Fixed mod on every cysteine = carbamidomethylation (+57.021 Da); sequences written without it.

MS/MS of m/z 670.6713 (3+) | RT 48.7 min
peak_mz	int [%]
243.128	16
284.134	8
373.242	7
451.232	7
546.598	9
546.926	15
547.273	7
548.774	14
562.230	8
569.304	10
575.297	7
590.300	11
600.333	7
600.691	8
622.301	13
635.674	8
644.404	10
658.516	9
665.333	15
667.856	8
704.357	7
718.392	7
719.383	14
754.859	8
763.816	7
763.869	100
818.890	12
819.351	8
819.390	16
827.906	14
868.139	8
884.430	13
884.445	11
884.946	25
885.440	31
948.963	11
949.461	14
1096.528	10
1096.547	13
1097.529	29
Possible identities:
1) LEIQPWFPHSAEEVEAK (prob. 99%)
Calculated monoisotopic mass: 2008.9894 Da
Matched intensity: 43%
Bonds covered: 8 of 16
Protein's organism: Candidatus Lokiarchaeum
Precursor neutral mass: 2008.992 Da
Residues whose order the peaks leave open: P5-W6, P8-A11, E13-K17
Marked peaks:
y10++: 548.774
y5: 575.297
y11++: 622.301
y6: 704.357
y13-H2O++: 754.859
y13++: 763.869
y14-H2O++: 818.890
y14-NH3++: 819.390
y14++: 827.906
y15++: 884.445
y16++: 948.963
y16++ isotope: 949.461
y10: 1096.528

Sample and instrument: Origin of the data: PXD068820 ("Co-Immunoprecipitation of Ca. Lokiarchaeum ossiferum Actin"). Sample: Candidatus Lokiarchaeum ossiferum. Cleavage enzyme: trypsin. These spectra were measured on timsTOF HT.